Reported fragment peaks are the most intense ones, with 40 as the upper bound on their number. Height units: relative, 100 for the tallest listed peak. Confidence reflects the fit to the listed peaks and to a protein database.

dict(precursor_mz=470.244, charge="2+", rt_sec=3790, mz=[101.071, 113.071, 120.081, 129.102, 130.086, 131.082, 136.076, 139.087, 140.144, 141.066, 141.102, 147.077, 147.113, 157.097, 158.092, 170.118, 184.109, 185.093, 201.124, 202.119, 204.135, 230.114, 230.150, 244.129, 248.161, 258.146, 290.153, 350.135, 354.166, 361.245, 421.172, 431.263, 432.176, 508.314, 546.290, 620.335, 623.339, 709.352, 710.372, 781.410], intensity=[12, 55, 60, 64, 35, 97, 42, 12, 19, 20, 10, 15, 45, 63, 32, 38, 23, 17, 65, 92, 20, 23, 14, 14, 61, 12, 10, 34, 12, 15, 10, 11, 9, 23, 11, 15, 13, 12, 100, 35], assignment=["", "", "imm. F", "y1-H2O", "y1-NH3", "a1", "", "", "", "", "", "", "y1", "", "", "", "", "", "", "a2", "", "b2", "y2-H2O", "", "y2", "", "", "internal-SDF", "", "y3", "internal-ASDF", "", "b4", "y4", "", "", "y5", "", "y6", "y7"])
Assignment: (+57.02)-TASDFITK
Certainty: 85%
Next best: nothing close
Modifications: carbamidomethylation on the N-terminus
Calculated monoisotopic mass: 938.4709 Da
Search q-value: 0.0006
Species: Homo sapiens
Neutral mass: 938.473 Da
Order not fixed by the main ion series: none

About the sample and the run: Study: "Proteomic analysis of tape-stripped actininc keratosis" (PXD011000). Sample organism: Homo sapiens. Sample conditions: material: skin stratum corneum (tape strip); clinical group: normal skin. Digest: trypsin. For these measurements the instrument was Q Exactive and fragmentation was done by HCD.